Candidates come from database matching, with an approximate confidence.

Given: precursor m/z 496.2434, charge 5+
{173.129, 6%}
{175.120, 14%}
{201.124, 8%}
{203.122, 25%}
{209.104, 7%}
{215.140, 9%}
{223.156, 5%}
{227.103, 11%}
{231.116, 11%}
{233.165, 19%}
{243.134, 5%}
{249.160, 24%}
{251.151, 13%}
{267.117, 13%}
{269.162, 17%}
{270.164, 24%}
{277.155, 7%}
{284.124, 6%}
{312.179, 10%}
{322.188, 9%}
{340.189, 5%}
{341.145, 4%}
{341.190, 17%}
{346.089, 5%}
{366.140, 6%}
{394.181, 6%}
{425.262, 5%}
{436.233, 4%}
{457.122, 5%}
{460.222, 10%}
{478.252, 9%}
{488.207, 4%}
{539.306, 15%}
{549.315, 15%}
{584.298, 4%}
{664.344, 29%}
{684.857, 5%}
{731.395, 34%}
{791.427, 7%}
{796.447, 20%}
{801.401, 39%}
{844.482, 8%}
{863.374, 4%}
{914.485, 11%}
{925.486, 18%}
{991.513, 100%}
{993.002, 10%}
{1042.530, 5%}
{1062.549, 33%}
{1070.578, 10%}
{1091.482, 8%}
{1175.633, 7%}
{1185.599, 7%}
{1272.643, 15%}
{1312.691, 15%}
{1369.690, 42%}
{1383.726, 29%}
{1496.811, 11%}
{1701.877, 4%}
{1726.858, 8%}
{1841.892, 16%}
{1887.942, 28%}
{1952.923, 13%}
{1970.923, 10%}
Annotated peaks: 175.120 y1 | 312.179 y2 | 425.262 y3 | 539.306 y4 | 796.447 y7 | 925.486 y8 | 1062.549 y9 | 1175.633 y10 | 1312.691 y11 | 1383.726 y12 | 1496.811 y13 | 1726.858 y15 | 1841.892 y16 | 1970.923 y17 | 231.116 b2 | 394.181 b3 | 1952.923 y17-H2O | 203.122 a2 | 322.188 internal-IAH | 346.089 internal-DDD
Candidate sequences: {"VMYLEDDDIAHIHEGSLNIHR": 0.99}
Calculated monoisotopic mass: 2476.1805 Da
Order taken from the database: V1-M2, G15-L17

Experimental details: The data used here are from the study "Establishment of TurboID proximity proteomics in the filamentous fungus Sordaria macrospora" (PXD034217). In terms of species, the sample is from Sordaria macrospora. Sample conditions: material: mycelium; medium: Sordaria Westergaard's medium with 50 nM biotin and 40 mg/L arginine; time: 4 days growth; treatment: biotin boost 10 µM, 30 min; extract: biotin affinity purification (Strep-Tactin). Proteolytic enzyme: trypsin. Instrument of acquisition: Q Exactive HF. The software merged each recognised isotope cluster into one peak at charge 1.